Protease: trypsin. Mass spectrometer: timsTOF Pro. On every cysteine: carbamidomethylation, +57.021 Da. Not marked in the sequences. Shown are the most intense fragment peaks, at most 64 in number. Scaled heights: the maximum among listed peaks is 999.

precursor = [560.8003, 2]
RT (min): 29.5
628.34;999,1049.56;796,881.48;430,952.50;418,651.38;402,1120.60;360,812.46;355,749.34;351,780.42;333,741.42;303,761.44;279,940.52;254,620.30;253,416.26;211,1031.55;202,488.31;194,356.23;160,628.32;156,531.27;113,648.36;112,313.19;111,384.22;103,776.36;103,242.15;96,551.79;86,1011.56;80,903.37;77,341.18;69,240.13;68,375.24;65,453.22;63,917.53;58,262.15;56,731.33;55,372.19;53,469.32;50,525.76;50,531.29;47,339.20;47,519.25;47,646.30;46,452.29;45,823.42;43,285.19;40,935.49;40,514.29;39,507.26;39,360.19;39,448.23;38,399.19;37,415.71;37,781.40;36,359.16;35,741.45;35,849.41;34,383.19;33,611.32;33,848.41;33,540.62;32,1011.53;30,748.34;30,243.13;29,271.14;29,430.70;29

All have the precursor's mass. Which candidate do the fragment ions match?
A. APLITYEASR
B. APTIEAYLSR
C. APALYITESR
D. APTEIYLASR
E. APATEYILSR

E = APATEYILSR. b and y ions matched in the spectrum: 3 for A, 4 for B, 5 for C, 4 for D and 10 for E.

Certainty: 0.99
Matched peaks: b(3) (240.13), y(2) (262.15), a(4) (313.19), b(4) (341.18), y(3) (375.24), internal PATE (399.19), y(4) (488.31), prec-H2O++ (551.79), y(5) (651.38), y(6) (780.42), y(7) (881.48), y(8)-NH3 (935.49), y(8) (952.50), y(9)-H2O (1031.55), y(9) (1049.56), prec (1120.60)